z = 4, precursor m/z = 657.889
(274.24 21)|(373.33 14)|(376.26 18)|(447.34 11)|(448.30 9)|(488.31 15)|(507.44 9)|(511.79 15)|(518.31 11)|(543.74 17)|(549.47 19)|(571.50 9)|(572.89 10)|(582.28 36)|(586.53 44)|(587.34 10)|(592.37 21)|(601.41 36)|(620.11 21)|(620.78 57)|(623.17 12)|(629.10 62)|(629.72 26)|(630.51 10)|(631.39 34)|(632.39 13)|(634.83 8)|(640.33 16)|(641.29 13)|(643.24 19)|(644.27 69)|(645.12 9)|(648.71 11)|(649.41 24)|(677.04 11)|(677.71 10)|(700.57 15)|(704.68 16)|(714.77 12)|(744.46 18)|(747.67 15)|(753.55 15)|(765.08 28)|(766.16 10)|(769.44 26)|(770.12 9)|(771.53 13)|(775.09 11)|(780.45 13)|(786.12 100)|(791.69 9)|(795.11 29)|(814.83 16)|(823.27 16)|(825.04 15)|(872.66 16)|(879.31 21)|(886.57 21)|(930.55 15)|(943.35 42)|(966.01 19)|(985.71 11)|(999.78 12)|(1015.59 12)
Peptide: (+229.16)-RVLLPTRPAPPTVEQILEDVR
Certainty: 99%
Other contenders: n/a
Formula: C115[13C]4H203N32[15N]O33; Monoisotopic mass: 2627.5326 Da; Intensity explained: 40%; Taxon: Homo sapiens
Fragment annotation:
274.24: y2
518.31: y4
631.39: y5
744.46: y6
872.66: y7
601.41: y10(2+)
582.28: b8(2+)
714.77: b11(2+)
765.08: b12(2+)
814.83: b13(2+)
879.31: b14(2+)
586.53: b14(3+)
943.35: b15(2+)
629.10: b15(3+)
999.78: b16(2+)
786.12: b19(3+)
632.39: y5 13C

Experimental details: Sample source (organism): Homo sapiens. The digest was prepared with trypsin. The peptide ions were fragmented by CID; the mass spectrometer was Orbitrap Fusion Lumos. Fragment tolerance: 0.5 m/z.